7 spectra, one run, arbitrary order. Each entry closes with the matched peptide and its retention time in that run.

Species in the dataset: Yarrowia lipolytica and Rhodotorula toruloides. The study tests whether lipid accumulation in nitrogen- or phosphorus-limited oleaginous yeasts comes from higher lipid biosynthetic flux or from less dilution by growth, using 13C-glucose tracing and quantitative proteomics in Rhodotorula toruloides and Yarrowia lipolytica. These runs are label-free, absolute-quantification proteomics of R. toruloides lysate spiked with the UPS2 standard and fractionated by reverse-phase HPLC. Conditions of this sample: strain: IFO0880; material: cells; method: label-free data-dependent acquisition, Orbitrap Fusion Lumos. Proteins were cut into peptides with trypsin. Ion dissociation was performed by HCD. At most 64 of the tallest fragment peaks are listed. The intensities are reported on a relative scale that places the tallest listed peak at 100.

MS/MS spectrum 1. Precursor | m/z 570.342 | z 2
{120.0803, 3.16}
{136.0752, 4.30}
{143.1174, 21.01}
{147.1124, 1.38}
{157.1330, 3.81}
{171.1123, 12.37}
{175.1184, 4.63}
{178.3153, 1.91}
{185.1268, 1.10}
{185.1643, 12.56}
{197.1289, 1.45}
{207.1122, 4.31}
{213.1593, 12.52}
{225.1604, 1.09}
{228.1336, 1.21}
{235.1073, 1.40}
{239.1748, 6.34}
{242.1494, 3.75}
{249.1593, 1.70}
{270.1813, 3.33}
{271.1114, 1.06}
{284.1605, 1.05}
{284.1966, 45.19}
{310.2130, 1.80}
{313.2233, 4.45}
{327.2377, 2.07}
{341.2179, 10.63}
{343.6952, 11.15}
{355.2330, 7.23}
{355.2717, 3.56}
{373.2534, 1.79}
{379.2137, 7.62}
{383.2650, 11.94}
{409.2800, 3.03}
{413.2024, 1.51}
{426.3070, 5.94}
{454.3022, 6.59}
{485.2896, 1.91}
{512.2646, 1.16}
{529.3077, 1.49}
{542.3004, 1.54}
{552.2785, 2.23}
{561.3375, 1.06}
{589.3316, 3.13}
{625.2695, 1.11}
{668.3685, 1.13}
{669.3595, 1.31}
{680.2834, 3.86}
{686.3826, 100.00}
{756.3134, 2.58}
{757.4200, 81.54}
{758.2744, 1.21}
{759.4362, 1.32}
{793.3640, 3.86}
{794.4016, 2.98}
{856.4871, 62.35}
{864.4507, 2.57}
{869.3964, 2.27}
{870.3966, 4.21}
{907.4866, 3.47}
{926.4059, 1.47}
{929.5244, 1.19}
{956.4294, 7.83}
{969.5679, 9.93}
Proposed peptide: GIIVAPSEVVR
Estimated probability: 99%
Next best: -
Assignments:
m/z 143.1174: a2
m/z 171.1123: b2
m/z 175.1184: y1
m/z 185.1643: internal IV-CO
m/z 213.1593: internal IV
m/z 284.1966: b3
m/z 343.6952: y6(2+)
m/z 355.2717: a4
m/z 373.2534: y3
m/z 379.2137: y7(2+)
m/z 383.2650: b4
m/z 413.2024: internal PSEV
m/z 426.3070: a5
m/z 454.3022: b5
m/z 485.2896: y9(2+)
m/z 561.3375: precursor-H2O(2+)
m/z 589.3316: y5
m/z 668.3685: y6-H2O
m/z 669.3595: y6-NH3
m/z 686.3826: y6
m/z 757.4200: y7
m/z 856.4871: y8
m/z 969.5679: y9
Elution time: 57.6 minutes

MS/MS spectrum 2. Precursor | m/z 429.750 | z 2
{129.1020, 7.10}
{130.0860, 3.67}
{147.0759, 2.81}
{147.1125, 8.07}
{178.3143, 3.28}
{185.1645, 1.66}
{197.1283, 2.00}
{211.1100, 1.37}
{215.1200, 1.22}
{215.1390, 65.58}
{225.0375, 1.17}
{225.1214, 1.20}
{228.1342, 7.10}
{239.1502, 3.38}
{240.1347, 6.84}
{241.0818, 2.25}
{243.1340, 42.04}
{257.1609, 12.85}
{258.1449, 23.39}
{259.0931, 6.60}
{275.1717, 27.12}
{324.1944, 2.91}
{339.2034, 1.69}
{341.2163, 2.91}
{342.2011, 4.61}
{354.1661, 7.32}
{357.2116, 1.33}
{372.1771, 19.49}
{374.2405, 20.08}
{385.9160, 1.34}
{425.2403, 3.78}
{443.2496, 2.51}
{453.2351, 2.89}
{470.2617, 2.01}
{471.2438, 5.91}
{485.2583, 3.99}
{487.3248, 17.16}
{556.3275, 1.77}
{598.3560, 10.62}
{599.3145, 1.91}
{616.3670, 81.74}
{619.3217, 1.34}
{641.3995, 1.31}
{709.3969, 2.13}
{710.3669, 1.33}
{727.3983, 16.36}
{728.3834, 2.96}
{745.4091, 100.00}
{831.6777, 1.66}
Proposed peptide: IEELVQK
Estimated probability: 99%
Next best: -
Assignments:
m/z 129.1020: y1-H2O
m/z 130.0860: y1-NH3
m/z 147.1125: y1
m/z 215.1390: a2
m/z 225.1214: b2-H2O
m/z 228.1342: internal VQ
m/z 241.0818: internal EE-H2O
m/z 243.1340: b2
m/z 257.1609: y2-H2O
m/z 258.1449: y2-NH3
m/z 259.0931: internal EE
m/z 275.1717: y2
m/z 324.1944: internal ELV-H2O
m/z 341.2163: internal LVQ
m/z 342.2011: internal ELV
m/z 354.1661: b3-H2O
m/z 357.2116: y3-NH3
m/z 372.1771: b3
m/z 374.2405: y3
m/z 470.2617: internal ELVQ
m/z 471.2438: internal EELV
m/z 485.2583: b4
m/z 487.3248: y4
m/z 598.3560: y5-H2O
m/z 616.3670: y5
m/z 727.3983: y6-H2O
m/z 728.3834: y6-NH3
m/z 745.4091: y6
Elution time: 29.5 minutes

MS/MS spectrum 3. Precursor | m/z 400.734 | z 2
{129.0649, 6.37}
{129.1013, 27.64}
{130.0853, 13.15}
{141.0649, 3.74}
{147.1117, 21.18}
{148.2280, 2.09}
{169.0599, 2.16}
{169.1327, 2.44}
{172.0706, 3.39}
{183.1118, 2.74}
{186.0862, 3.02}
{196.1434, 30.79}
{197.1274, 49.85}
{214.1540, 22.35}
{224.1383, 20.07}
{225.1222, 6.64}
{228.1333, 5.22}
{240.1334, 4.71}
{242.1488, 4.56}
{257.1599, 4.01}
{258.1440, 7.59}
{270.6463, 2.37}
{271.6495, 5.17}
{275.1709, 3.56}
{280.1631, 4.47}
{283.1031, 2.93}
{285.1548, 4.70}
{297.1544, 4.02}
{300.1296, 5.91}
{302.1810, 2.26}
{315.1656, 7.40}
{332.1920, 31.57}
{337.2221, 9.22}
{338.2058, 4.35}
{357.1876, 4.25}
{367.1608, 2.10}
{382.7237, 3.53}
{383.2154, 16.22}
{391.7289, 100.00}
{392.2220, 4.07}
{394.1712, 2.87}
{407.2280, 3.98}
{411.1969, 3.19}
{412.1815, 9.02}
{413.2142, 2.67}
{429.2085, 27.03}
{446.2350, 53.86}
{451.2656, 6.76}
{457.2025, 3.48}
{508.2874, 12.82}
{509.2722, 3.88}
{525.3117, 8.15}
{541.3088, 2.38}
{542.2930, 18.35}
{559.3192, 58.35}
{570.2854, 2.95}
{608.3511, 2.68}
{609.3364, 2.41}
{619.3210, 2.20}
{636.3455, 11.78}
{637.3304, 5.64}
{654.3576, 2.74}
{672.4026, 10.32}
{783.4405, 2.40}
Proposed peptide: QLLNGQK
Estimated probability: 99%
Next best: -
Assignments:
m/z 129.1013: y1-H2O
m/z 130.0853: y1-NH3
m/z 147.1117: y1
m/z 172.0706: internal NG
m/z 186.0862: internal GQ
m/z 214.1540: a2
m/z 224.1383: b2-H2O
m/z 225.1222: b2-NH3
m/z 228.1333: internal LN
m/z 242.1488: b2
m/z 257.1599: y2-H2O
m/z 258.1440: y2-NH3
m/z 271.6495: y5-NH3(2+)
m/z 275.1709: y2
m/z 280.1631: y5(2+)
m/z 285.1548: internal LNG
m/z 300.1296: internal NGQ
m/z 315.1656: y3-NH3
m/z 332.1920: y3
m/z 337.2221: b3-H2O
m/z 338.2058: b3-NH3
m/z 391.7289: precursor-H2O(2+)
m/z 392.2220: precursor-NH3(2+)
m/z 413.2142: internal LNGQ
m/z 429.2085: y4-NH3
m/z 446.2350: y4
m/z 451.2656: b4-H2O
m/z 508.2874: b5-H2O
m/z 509.2722: b5-NH3
m/z 542.2930: y5-NH3
m/z 559.3192: y5
m/z 636.3455: b6-H2O
m/z 637.3304: b6-NH3
m/z 654.3576: b6
m/z 672.4026: y6
Elution time: 20.1 minutes

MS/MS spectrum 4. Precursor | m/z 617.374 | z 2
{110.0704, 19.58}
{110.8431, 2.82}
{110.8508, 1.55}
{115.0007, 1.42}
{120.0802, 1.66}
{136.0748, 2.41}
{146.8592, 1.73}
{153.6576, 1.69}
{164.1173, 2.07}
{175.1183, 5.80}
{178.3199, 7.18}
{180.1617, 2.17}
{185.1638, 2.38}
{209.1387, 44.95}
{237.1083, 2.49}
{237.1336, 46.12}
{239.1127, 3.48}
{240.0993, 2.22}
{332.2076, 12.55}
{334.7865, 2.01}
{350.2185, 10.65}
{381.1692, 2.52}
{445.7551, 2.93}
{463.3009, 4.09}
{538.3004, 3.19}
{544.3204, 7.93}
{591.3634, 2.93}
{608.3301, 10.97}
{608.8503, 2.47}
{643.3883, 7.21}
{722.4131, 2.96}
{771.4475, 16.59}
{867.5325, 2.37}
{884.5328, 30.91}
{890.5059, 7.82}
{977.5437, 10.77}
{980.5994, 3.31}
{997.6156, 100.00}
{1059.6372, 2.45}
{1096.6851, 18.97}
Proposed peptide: HVILQVAQGIR
Estimated probability: 99%
Next best: -
Assignments:
m/z 110.0704: immonium H
m/z 175.1183: y1
m/z 209.1387: a2
m/z 237.1336: b2
m/z 332.2076: b3-H2O
m/z 350.2185: b3
m/z 463.3009: b4
m/z 544.3204: y5
m/z 591.3634: b5
m/z 643.3883: y6
m/z 771.4475: y7
m/z 884.5328: y8
m/z 997.6156: y9
m/z 1059.6372: b10
m/z 1096.6851: y10
Elution time: 48.3 minutes

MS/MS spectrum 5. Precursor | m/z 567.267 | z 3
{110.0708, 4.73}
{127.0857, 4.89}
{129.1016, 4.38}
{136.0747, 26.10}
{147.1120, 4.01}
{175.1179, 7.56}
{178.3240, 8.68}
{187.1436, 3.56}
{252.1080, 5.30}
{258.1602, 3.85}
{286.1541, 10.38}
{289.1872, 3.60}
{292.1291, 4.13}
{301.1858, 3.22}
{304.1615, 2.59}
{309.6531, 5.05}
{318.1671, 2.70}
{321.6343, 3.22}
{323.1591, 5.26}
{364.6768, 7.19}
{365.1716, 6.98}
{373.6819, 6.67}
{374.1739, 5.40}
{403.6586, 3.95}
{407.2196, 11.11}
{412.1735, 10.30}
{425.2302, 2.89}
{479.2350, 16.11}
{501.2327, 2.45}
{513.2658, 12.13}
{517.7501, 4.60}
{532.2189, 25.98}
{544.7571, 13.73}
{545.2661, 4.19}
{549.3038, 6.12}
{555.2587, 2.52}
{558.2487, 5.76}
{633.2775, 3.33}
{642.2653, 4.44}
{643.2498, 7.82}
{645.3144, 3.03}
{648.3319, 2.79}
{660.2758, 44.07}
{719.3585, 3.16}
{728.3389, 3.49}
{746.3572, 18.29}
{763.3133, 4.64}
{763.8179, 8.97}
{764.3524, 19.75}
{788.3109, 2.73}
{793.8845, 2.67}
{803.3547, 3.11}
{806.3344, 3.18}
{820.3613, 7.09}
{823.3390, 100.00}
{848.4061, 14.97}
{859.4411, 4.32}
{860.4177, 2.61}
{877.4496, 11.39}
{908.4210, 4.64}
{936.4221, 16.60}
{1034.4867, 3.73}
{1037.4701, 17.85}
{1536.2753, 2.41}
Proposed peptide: LNHNPSTIYQC(+125.05)ER
Estimated probability: 99%
Next best: -
Assignments:
m/z 110.0708: immonium H
m/z 136.0747: immonium Y
m/z 175.1179: y1
m/z 252.1080: internal NH
m/z 286.1541: y2-H2O
m/z 292.1291: internal YQ
m/z 304.1615: y2
m/z 321.6343: y4-H2O(2+)
m/z 323.1591: b6-H2O(2+)
m/z 373.6819: b7-H2O(2+)
m/z 374.1739: b7-NH3(2+)
m/z 403.6586: y5-NH3(2+)
m/z 412.1735: y5(2+)
m/z 479.2350: b4
m/z 532.2189: y3
m/z 642.2653: y4-H2O
m/z 643.2498: y4-NH3
m/z 645.3144: b6-H2O
m/z 660.2758: y4
m/z 746.3572: b7-H2O
m/z 823.3390: y5
m/z 859.4411: b8-H2O
m/z 860.4177: b8-NH3
m/z 877.4496: b8
m/z 936.4221: y6
m/z 1037.4701: y7
Elution time: 38.0 minutes

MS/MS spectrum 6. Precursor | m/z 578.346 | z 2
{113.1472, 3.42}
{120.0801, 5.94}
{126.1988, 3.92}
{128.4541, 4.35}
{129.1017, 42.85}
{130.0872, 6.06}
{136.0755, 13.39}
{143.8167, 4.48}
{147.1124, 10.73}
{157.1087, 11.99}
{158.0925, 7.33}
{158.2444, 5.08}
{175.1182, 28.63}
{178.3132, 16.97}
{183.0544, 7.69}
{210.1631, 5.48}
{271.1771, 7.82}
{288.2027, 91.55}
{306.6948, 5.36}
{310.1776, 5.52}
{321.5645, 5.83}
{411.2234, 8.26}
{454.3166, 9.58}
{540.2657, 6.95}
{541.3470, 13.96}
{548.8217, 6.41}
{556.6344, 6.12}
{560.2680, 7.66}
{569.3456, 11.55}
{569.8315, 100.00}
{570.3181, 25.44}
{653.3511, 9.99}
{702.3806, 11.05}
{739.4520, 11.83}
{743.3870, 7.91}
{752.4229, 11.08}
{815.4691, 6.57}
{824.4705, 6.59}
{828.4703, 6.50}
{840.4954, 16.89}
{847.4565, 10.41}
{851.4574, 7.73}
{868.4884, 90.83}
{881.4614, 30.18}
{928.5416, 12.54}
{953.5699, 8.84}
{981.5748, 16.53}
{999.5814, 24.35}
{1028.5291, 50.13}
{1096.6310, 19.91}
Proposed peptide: RALLSPTELR
Estimated probability: 99%
Next best: -
Assignments:
m/z 157.1087: y1-H2O
m/z 158.0925: y1-NH3
m/z 175.1182: y1
m/z 271.1771: b5(2+)
m/z 288.2027: y2
m/z 454.3166: b4
m/z 541.3470: b5
m/z 569.3456: precursor-H2O(2+)
m/z 569.8315: precursor-NH3(2+)
m/z 702.3806: y6
m/z 739.4520: b7
m/z 815.4691: y7
m/z 840.4954: a8
m/z 851.4574: b8-NH3
m/z 868.4884: b8
m/z 928.5416: y8
m/z 981.5748: b9
m/z 999.5814: y9
Looks chimeric with: KFEVLETYK, 2+, precursor 578.82. Ions: y1 147.1124, y2 310.1776, y3 411.2234, y4 540.2657, y5 653.3511, y6 752.4229, b7 847.4565, y7 881.4614, y8 1028.5291
Elution time: 43.4 minutes

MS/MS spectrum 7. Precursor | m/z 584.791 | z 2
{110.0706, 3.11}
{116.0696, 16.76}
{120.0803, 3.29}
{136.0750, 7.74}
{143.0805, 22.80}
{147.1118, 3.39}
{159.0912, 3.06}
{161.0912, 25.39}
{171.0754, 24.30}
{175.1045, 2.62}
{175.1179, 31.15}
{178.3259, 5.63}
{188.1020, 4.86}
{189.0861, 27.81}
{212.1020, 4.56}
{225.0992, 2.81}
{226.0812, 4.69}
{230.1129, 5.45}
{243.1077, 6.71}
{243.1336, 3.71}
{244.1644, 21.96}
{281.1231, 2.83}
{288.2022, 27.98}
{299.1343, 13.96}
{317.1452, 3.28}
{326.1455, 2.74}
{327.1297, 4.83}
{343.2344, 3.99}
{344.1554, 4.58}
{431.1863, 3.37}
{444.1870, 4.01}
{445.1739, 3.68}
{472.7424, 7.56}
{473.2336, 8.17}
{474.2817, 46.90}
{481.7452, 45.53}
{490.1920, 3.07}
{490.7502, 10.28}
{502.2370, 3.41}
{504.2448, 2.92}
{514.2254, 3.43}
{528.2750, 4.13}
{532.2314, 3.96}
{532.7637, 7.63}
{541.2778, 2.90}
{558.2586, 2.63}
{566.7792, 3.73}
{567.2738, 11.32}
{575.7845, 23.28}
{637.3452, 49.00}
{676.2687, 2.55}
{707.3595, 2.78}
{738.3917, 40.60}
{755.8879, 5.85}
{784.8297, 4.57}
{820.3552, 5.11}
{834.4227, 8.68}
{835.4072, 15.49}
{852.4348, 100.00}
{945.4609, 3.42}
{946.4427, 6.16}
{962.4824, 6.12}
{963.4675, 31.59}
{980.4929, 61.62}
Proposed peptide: STQNTYWIR
Estimated probability: 99%
Next best: -
Assignments:
m/z 136.0750: immonium Y
m/z 159.0912: immonium W
m/z 161.0912: a2
m/z 171.0754: b2-H2O
m/z 175.1179: y1
m/z 189.0861: b2
m/z 212.1020: internal TQ-H2O
m/z 230.1129: internal TQ
m/z 243.1077: internal QN
m/z 288.2022: y2
m/z 299.1343: b3-H2O
m/z 317.1452: b3
m/z 326.1455: internal TQN-H2O
m/z 344.1554: internal TQN
m/z 431.1863: b4
m/z 474.2817: y3
m/z 481.7452: y7-H2O(2+)
m/z 490.7502: y7(2+)
m/z 514.2254: b5-H2O
m/z 532.2314: b5
m/z 532.7637: y8-NH3(2+)
m/z 541.2778: y8(2+)
m/z 575.7845: precursor-H2O(2+)
m/z 637.3452: y4
m/z 738.3917: y5
m/z 834.4227: y6-H2O
m/z 835.4072: y6-NH3
m/z 852.4348: y6
m/z 962.4824: y7-H2O
m/z 963.4675: y7-NH3
m/z 980.4929: y7
Elution time: 43.2 minutes